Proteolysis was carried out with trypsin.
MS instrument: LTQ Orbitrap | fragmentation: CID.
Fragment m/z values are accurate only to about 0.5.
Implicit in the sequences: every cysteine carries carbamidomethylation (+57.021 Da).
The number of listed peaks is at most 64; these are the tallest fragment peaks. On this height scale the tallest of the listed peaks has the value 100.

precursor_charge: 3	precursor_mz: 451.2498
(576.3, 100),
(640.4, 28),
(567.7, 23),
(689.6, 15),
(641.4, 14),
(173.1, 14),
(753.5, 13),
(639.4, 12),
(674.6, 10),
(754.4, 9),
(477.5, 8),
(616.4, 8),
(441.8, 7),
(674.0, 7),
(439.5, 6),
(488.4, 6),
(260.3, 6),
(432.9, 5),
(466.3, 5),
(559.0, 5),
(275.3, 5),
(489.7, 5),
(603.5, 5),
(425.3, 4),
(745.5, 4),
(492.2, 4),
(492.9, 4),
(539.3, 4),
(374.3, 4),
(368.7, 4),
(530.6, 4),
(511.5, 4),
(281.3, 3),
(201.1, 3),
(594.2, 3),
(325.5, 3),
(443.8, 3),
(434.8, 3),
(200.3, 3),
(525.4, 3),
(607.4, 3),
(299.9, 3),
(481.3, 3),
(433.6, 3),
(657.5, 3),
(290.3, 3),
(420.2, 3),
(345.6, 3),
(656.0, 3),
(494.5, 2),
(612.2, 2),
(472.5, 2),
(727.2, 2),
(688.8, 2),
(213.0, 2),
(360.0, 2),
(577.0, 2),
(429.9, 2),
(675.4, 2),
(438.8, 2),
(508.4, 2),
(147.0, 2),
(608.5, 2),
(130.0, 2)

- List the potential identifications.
  SIGHVIEQNVGAK
Confidence: almost certain

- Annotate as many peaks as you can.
  173.1 (a2) | 275.3 (y3) | 374.3 (y4) | 488.4 (y5) | 494.5 (b5) | 567.7 (b11²⁺ or y11-H2O²⁺) | 576.3 (y11²⁺) | 607.4 (b6) | 616.4 (y6) | 745.5 (y7)